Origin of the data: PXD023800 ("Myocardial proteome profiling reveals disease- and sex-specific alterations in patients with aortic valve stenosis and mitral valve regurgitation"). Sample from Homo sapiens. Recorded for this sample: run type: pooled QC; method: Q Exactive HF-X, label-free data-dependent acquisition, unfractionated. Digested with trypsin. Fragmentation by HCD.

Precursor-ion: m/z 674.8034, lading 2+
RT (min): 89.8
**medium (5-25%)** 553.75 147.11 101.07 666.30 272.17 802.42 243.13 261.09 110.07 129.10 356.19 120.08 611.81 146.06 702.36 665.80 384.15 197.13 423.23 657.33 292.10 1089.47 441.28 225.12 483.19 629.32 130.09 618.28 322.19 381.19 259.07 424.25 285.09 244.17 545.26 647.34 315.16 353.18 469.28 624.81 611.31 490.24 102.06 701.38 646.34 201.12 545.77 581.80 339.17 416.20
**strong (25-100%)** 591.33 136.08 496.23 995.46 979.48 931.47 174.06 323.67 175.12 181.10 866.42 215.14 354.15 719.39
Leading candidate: YW[Trp->Kynurenin]EM[Oxidation]QPATFR [high]
Modifications: oxidation to kynurenine on W2 and oxidation on M4
Theoretical neutral mass: 1347.5918 Da
Precursor mass error: +0.4 ppm
Bonds covered: 7 of 9
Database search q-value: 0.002
Source protein: Asporin (ASPN, Q9BXN1)
Position in protein: 356-365
Observed mass: 1347.592 Da
Fragment assignments: 175.12: y1, 322.19: y2, 423.23: y3, 591.33: y5, 719.39: y6, 866.42: y7, 995.46: y8, 354.15: b2, 483.19: b3, 701.38: y6-H2O, 702.36: y6-NH3, 802.42: y7-CH4SO, 931.47: y8-CH4SO, 665.80: p-H2O++, 101.07: immonium Q, 102.06: immonium E, 120.08: immonium F, 136.08: immonium Y, 666.30: p-H2O++ iso1